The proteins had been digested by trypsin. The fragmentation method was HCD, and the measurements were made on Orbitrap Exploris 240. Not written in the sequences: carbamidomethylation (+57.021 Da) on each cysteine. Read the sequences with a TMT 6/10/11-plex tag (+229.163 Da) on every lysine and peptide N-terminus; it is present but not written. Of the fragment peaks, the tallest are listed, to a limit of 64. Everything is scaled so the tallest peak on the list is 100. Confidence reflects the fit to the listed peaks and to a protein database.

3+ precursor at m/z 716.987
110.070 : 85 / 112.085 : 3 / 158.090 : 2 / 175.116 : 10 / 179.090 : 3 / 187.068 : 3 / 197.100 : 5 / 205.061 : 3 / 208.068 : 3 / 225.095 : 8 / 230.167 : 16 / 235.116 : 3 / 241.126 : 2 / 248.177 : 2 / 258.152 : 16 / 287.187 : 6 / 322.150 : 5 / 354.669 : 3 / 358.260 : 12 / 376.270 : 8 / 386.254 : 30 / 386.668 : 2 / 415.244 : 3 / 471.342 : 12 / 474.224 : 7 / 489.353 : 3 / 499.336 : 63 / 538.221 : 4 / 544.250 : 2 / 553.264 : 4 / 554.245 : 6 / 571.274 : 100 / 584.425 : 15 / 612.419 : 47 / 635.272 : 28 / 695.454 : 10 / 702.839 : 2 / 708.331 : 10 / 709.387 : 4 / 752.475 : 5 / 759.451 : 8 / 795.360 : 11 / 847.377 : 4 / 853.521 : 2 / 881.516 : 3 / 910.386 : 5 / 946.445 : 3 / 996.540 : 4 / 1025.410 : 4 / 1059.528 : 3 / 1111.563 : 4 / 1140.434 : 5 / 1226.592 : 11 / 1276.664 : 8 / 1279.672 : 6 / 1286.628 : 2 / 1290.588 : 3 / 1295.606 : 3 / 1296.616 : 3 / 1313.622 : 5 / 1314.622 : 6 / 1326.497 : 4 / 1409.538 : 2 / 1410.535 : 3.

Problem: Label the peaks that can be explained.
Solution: y1 175.116; y2 322.150; y4 538.221; y5 635.272; y6^2 386.668; b1 287.187; b2 386.254; b3 499.336; b4 612.419; b5 759.451; b10 1290.588; y1-NH3 158.090; y2-CH4SO 258.152; y4-CH4SO 474.224; y5-CH4SO 571.274; y6-CH4SO 708.331; y6-CH4SO^2 354.669; y7-CH4SO 795.360; y8-CH4SO 910.386; y9-CH4SO 1025.410; y10-CH4SO 1140.434; y12-CH4SO 1326.497; b5-CH4SO 695.454; b6-CH4SO 752.475; b7-CH4SO 881.516; b8-CH4SO 996.540; b9-CH4SO 1111.563; b10-CH4SO 1226.592; b11-CH4SO 1313.622; a2 358.260; a3 471.342; a4 584.425; int. GE 187.068; int. SH-CO 197.100; int. M(ox)G 205.061; int. SH 225.095; int. HP 235.116; imm. H 110.070; imm. R-NH3 112.085; cleaved tag 230.167; b11-CH4SO+i 1314.622

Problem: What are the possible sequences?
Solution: GVIIM(ox)GEDDDSHPSEM(ox)R
ID confidence: very high, 99%

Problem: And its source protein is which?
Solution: PITH domain-containing protein 1 (Pithd1, Q8BWR2), residues 90 to 106.

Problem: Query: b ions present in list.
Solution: b1, b2, b3, b4, b5 and b10.

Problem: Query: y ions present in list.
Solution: y1, y2, y4, y5 and y6.

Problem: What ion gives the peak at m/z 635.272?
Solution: m/z 635.272 is identified as y5, representing the last 5 residues (PSEMR), charge 1+.